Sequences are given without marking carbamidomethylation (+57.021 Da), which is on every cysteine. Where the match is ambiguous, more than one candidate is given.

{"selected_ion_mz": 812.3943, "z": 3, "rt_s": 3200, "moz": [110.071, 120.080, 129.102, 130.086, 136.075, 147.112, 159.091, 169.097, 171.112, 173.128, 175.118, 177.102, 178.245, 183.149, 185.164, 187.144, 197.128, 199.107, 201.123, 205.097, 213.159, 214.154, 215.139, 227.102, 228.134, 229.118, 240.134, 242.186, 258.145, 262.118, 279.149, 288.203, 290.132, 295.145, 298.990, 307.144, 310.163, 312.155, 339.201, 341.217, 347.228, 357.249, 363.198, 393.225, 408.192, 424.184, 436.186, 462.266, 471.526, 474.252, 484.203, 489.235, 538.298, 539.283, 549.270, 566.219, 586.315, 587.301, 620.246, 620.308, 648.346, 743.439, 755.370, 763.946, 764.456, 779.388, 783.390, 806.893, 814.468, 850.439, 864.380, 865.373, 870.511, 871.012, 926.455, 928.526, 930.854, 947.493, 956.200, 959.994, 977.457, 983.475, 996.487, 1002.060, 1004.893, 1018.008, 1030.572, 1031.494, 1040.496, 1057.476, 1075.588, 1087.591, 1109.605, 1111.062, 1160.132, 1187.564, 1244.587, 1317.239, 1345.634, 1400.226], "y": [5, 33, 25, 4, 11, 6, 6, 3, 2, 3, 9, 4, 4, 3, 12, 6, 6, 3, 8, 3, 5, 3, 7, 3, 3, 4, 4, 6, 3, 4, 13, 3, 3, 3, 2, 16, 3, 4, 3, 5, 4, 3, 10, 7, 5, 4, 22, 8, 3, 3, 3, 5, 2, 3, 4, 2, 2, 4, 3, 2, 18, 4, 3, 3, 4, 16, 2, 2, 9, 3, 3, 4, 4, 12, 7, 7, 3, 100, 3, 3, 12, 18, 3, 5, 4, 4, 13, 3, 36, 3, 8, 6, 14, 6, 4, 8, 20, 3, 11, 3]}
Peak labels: 175.118 (y1), 363.198 (y3), 462.266 (y4), 648.346 (y5), 779.388 (y6), 926.455 (y7), 983.475 (y8), 1040.496 (y9), 1187.564 (y10), 1244.587 (y11), 1345.634 (y12), 201.123 (b2), 587.301 (b5), 977.457 (b8), 489.235 (b8^2), 755.370 (b14^2), 312.155 (b3-H2O), 173.128 (a2), 262.118 (int. GFG), 120.080 (immonium F), 159.091 (immonium W)
Call: ISEKEFQDLTGFGGFMWVSTR
Match confidence: 99%
Lower-ranked matches: none
Calculated monoisotopic mass: 2434.1627 Da
Precursor error: -0.7 ppm
Bond coverage: 14 of 20
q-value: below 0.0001
Measured neutral mass: 2434.161 Da

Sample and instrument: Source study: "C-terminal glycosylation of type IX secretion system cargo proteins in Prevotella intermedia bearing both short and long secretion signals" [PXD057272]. Biological source: Prevotella intermedia ATCC 25611 = DSM 20706. Recorded for this sample: strain: ATCC 25611; medium: brain-heart infusion and tryptic soy broth with hemin, vitamin K and cysteine; time: 24 h growth. The sample was digested using trypsin. The instrument used was Orbitrap Fusion Lumos.